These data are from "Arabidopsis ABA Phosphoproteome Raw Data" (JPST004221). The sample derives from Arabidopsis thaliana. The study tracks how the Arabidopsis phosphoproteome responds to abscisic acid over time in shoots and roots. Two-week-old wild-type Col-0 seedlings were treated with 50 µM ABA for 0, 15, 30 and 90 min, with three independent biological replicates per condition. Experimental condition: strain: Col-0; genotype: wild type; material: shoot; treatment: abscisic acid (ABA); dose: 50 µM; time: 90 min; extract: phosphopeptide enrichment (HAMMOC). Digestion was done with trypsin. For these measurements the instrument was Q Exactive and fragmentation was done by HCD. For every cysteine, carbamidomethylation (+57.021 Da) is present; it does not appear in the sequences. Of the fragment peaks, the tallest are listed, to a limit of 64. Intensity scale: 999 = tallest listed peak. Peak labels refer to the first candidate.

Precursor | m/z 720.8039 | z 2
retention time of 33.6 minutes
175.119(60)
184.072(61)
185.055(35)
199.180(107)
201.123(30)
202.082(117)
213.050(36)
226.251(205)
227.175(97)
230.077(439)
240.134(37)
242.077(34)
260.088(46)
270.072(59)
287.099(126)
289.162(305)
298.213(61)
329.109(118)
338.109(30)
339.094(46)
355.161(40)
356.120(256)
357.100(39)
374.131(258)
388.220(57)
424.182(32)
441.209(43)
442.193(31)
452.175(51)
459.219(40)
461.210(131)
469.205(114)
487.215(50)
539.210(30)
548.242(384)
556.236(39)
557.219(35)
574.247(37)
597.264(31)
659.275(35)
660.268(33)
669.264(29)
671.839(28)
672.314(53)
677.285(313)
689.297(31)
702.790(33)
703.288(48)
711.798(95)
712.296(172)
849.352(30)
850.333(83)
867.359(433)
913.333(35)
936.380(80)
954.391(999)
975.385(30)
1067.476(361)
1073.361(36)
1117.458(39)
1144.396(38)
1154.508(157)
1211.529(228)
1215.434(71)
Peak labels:
954.391 y8
230.077 b2
867.359 y7
548.242 y5
1067.476 y9
677.285 y6
289.162 y2
374.131 b4
356.120 b4-H2O
1211.529 y11
712.296 prec-NH3++
1154.508 y10
461.210 y4
287.099 b3
202.082 a2
469.205 b5-H2O
711.798 prec-H2O++
850.333 y7-NH3
936.380 y8-H2O
175.119 y1
270.072 b3-NH3
487.215 b5
260.088 internal-DGS
459.219 a5
357.100 b4-NH3
556.236 b6-H2O
574.247 b6
213.050 b2-NH3
659.275 y6-H2O
557.219 b6-NH3
242.077 internal-DGS-H2O
597.264 y11-H2O++
201.123 internal-SL
849.352 y7-H2O
Plausible peptides:
  NDGSLSW[+3.9949]ESGDNR, probability 0.90
Modifications: oxidation to kynurenine on W7
Chemical formula: C56H85N19O26
Calculated mass: 1439.5913 Da
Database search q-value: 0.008
Neutral mass: 1439.593 Da